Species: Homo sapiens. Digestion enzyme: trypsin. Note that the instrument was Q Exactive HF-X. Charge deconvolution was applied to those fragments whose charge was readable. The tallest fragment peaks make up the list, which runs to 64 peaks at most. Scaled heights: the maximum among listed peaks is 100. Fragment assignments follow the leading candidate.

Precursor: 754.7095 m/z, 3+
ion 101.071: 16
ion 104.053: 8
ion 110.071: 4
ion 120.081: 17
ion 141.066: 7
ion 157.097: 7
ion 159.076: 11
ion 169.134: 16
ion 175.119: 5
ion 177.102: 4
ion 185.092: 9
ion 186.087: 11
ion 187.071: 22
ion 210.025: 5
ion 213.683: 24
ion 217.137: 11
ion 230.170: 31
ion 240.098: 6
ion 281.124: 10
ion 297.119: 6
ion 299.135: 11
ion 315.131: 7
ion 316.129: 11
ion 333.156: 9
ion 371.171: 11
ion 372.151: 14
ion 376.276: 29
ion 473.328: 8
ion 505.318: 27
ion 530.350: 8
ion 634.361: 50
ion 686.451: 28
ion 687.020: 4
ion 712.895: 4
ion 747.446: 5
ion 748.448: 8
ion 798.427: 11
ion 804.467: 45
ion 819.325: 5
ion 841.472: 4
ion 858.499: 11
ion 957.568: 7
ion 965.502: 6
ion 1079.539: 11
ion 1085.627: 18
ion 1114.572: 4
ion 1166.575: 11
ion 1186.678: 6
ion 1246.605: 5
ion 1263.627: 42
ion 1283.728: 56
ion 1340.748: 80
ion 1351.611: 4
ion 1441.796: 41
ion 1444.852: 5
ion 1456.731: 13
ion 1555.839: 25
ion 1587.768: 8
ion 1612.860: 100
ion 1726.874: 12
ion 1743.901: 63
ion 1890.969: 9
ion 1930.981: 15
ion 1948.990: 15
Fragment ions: imm. Q = 101.071, imm. M = 104.053, imm. F = 120.081, internal VG = 157.097, a2+ = 159.076, internal QG = 186.087, b2+ = 187.071, cleaved tag = 230.170, b3-H2O+ = 297.119, b3+ = 315.131, internal QGF = 333.156, b4+ = 372.151, y1+ = 376.276, y2+ = 473.328, y3+ = 530.350, y4+ = 686.451, y13-NH3++ = 712.895, y15-NH3++ = 798.427, y6-NH3+ = 841.472, y6+ = 858.499, y7+ = 957.568, y18-H2O++ = 965.502, y9+ = 1085.627, y10+ = 1186.678, y11+ = 1283.728, y12+ = 1340.748, y13+ = 1441.796, y14+ = 1555.839, y15+ = 1612.860, y16-NH3+ = 1726.874, y16+ = 1743.901, y17+ = 1890.969
Candidates:
1. GEQGFMGNTGPTGAVGDRGPK(+229.16), secure, 99%
Modifications: a TMT 6/10/11-plex tag on K21
Error: +0.2 ppm
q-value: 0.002
Protein: Collagen alpha-2(IV) chain (COL4A2, P08572)
Position in protein: 1350-1370
Protein's organism: Homo sapiens
Residues the ladder does not order: G1-E2, G13-A14, G16-D17